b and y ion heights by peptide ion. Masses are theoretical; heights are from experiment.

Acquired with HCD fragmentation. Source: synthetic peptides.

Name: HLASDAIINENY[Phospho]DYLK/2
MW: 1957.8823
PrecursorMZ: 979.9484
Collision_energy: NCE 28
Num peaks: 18
147.113 150 y1
251.150 999 b2
322.187 140 b3
409.219 70 b4
423.260 110 y3
524.246 350 b5
595.283 410 b6
708.367 539 b7
821.452 390 b8
850.354 110 b14++
895.360 100 y6
1024.402 90 y7
1138.445 609 y8
1251.529 539 y9
1364.613 220 y10
1435.651 250 y11
1637.709 380 y13
1708.747 599 y14

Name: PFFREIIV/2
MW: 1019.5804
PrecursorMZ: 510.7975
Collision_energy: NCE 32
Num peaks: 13
118.086 200 y1
231.170 150 y2
245.128 120 b2
339.174 440 b5++
395.716 539 b6++
452.258 50 b7++
548.298 30 b4
629.398 30 y5
677.341 440 b5
776.466 519 y6
790.425 999 b6
903.509 290 b7
923.535 589 y7

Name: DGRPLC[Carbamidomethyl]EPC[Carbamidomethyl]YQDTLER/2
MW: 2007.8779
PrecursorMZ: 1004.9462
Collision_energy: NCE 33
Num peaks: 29
175.119 230 y1
304.162 20 y2
329.157 210 b3
417.246 20 y3
518.293 390 y4
539.294 20 b5
591.266 20 y9++
633.320 30 y5
699.324 20 b6
761.379 20 y6
796.827 20 b13++
828.367 150 b7
840.871 60 y13++
918.922 20 y14++
924.442 20 y7
925.420 20 b8
947.433 999 y15++
1085.450 30 b9
1181.526 240 y9
1248.514 30 b10
1310.568 40 y10
1376.572 50 b11
1470.599 50 y11
1491.599 180 b12
1583.683 10 y12
1592.647 20 b13
1680.736 120 y13
1705.731 10 b14
1834.773 40 b15

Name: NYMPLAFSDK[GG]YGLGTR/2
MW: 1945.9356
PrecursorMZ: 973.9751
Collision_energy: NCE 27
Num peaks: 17
175.119 50 y1
278.114 470 b2
333.188 100 y3
409.154 400 b3
503.294 60 y5
664.833 50 y11++
666.357 50 y6
769.902 999 y13++
835.422 280 y14++
908.495 100 y7
916.954 60 y15++
1023.522 100 y8
1110.554 310 y9
1257.622 430 y10
1328.659 270 y11
1441.743 70 y12
1538.796 759 y13

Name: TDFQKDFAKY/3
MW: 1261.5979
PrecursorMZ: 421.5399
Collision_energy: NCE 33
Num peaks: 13
182.081 999 y1
217.082 569 b2
310.176 708 y2
364.150 69 b3
381.213 208 y3
386.205 111 y6++
450.235 55 y7++
523.769 153 y8++
528.282 278 y4
581.282 83 y9++
643.309 250 y5
771.404 500 y6
899.462 111 y7

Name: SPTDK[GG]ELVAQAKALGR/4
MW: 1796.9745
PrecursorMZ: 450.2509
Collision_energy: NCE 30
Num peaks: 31
175.119 40 y1
185.092 160 b2
232.140 60 y2
272.682 30 y5++
286.140 30 b3
305.191 30 y9+++
308.200 40 y6++
322.156 30 b5++
345.224 80 y3
372.230 150 y7++
386.677 20 b6++
401.167 80 b4
407.748 939 y8++
416.262 280 y4
443.219 20 b7++
457.283 999 y9++
466.612 60 y12+++
504.955 20 y13+++
513.825 490 y10++
538.637 70 y14+++
544.357 220 y5
570.988 80 y15+++
578.346 180 y11++
615.394 340 y6
643.305 20 b5
699.415 30 y12++
743.452 110 y7
772.347 90 b6
814.489 160 y8
885.431 30 b7
913.558 30 y9

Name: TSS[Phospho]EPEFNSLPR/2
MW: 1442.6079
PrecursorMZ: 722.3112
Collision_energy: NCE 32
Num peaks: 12
175.119 40 y1
189.087 100 b2
272.172 190 y2
356.085 30 b3
385.256 40 y3
472.288 90 y4
480.251 509 y8++
586.331 160 y5
733.399 240 y6
862.442 190 y7
959.495 999 y8
1088.537 80 y9

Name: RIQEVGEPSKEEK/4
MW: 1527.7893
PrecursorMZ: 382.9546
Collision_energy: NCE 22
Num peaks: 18
147.113 20 y1
199.629 70 b3++
239.797 10 y6+++
264.150 60 b4++
270.192 400 b2
276.155 70 y2
334.842 50 y9+++
359.193 809 y6++
398.251 300 b3
423.714 10 y7++
452.225 999 y8++
501.759 400 y9++
527.294 579 b4
533.293 10 y4
566.280 210 y10++
620.325 40 y5
717.378 330 y6
903.442 50 y8

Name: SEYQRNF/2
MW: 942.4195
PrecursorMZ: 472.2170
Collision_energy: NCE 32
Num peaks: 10
166.086 60 y1
217.082 300 b2
280.129 20 y2
364.180 30 y5++
436.230 200 y3
564.289 390 y4
664.305 40 b5
727.352 999 y5
778.348 40 b6
856.395 50 y6

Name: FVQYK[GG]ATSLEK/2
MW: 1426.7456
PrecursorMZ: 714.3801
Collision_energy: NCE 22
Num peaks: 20
147.113 180 y1
247.144 270 b2
276.155 130 y2
375.203 380 b3
476.271 190 y4
538.266 110 b4
577.319 180 y5
591.312 999 y9++
640.846 200 y10++
641.327 70 b10++
648.356 440 y6
780.404 270 b5
851.441 70 b6
890.494 360 y7
952.489 110 b7
1039.521 50 b8
1053.557 709 y8
1152.605 70 b9
1181.616 440 y9
1281.647 140 b10

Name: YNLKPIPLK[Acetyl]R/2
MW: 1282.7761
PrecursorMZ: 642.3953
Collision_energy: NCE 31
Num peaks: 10
175.119 50 y1
278.114 380 b2
391.198 90 b3
447.300 60 y7++
458.309 10 y3
555.361 100 y4
560.864 10 y9++
765.498 999 y6
893.593 90 y7
1006.677 30 y8